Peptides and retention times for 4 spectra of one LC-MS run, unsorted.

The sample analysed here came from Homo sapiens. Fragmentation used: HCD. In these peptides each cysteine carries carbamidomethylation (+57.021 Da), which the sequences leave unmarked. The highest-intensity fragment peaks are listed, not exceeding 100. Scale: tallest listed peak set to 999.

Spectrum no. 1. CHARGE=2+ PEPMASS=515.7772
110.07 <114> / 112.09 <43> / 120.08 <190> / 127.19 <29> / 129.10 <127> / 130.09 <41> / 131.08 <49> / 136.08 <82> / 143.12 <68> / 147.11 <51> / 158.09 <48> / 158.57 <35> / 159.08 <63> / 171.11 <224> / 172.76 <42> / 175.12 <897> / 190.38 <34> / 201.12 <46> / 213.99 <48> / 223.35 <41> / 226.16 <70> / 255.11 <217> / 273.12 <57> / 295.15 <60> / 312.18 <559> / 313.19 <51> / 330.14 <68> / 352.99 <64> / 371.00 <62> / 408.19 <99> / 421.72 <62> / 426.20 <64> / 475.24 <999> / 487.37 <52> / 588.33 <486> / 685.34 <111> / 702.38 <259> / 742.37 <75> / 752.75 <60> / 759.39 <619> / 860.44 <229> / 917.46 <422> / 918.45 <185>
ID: LGTGNLYHR
Match probability: 99%
Fragment matches: 475.24: y3, 175.12: y1, 759.39: y6, 312.18: y2, 588.33: y4, 917.46: y8, 702.38: y5, 860.44: y7, 171.11: b2, 255.11: internal TGN-H2O, 110.07: imm H, 685.34: y5-NH3, 136.08: imm Y, 742.37: y6-NH3, 143.12: a2, 426.20: b5-NH3, 159.08: internal GT, 421.72: y7-H2O++, 295.15: y2-NH3, 273.12: internal TGN, 131.08: internal GT-CO, 158.09: y1-NH3, 112.09: imm R-NH3
tR = 36.4 min

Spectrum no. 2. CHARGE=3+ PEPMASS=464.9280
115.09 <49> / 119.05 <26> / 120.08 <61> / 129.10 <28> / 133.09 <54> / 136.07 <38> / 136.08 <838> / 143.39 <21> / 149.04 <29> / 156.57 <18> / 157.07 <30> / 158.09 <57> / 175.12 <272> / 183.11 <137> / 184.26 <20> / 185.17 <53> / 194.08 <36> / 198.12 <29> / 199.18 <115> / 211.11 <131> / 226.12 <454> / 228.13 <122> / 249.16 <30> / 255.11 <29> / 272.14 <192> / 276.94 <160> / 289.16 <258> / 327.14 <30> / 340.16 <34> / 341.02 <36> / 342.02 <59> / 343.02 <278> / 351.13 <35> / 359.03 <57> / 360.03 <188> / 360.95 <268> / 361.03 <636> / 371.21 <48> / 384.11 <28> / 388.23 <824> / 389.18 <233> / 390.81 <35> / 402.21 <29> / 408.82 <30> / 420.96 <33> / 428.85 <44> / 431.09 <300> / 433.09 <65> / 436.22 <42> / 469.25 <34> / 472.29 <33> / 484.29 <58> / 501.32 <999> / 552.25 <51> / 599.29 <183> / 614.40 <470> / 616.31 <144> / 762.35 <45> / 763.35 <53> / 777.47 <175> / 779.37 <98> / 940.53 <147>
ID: LNPQYYLLVNR
Match probability: 99%
Fragment matches: 501.32: y4, 136.08: imm Y, 388.23: y3, 614.40: y5, 226.12: internal PQ, 175.12: y1, 289.16: y2, 389.18: internal PQY, 272.14: y2-NH3, 599.29: b5-NH3, 777.47: y6, 940.53: y7, 616.31: b5, 211.11: b2-NH3, 228.13: b2, 779.37: b6, 484.29: y4-NH3, 158.09: y1-NH3, 552.25: internal PQYY, 371.21: y3-NH3, 762.35: b6-NH3, 436.22: b4-NH3, 340.16: internal NPQ, 327.14: internal YY, 198.12: internal PQ-CO
tR = 58.5 min

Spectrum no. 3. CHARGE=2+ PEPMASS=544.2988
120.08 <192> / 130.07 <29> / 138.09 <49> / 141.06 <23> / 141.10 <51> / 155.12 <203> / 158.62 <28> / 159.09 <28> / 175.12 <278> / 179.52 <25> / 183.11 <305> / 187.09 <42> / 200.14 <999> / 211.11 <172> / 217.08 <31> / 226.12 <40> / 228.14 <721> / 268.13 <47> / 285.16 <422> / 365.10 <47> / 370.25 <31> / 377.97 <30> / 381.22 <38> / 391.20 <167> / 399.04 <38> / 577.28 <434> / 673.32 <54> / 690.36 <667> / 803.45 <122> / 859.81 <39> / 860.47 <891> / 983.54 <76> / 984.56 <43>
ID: NLGILWSER
Match probability: 99%
Fragment matches: 200.14: a2, 860.47: y7, 228.14: b2, 690.36: y5, 577.28: y4, 285.16: b3, 175.12: y1, 211.11: b2-NH3, 391.20: y3, 803.45: y6, 268.13: b3-NH3, 381.22: b4-NH3, 217.08: internal SE, 159.09: imm W
tR = 60.2 min

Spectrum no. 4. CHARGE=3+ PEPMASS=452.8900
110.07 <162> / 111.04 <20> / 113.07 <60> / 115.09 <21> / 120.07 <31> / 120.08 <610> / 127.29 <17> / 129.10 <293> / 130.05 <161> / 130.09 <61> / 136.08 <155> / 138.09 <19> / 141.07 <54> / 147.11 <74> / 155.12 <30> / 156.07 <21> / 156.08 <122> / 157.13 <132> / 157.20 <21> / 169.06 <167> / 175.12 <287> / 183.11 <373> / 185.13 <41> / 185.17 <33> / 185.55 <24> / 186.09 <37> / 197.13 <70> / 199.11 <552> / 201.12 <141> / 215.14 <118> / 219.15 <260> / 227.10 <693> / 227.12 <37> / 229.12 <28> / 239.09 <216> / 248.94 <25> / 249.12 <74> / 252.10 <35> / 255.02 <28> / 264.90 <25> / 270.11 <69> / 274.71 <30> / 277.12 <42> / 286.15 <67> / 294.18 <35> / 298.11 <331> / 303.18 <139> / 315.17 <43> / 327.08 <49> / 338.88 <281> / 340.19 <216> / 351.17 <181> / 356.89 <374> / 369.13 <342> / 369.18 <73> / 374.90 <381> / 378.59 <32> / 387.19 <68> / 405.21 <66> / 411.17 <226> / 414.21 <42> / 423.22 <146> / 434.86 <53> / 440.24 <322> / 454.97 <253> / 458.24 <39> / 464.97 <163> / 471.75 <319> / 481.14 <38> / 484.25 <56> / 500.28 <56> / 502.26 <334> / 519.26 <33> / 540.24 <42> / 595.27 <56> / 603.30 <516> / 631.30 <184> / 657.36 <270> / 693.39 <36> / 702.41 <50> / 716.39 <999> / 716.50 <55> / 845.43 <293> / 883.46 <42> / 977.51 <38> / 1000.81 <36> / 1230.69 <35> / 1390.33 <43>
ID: EGEVPELYHQR
Match probability: 99%
Fragment matches: 716.39: y5, 603.30: y4, 298.11: b3-H2O, 440.24: y3, 471.75: y7++, 845.43: y6, 175.12: y1, 340.19: internal PEL, 169.06: b2-H2O, 110.07: imm H, 136.08: imm Y, 423.22: y6++, 303.18: y2, 286.15: y2-NH3, 414.21: y6-H2O++
tR = 38.3 min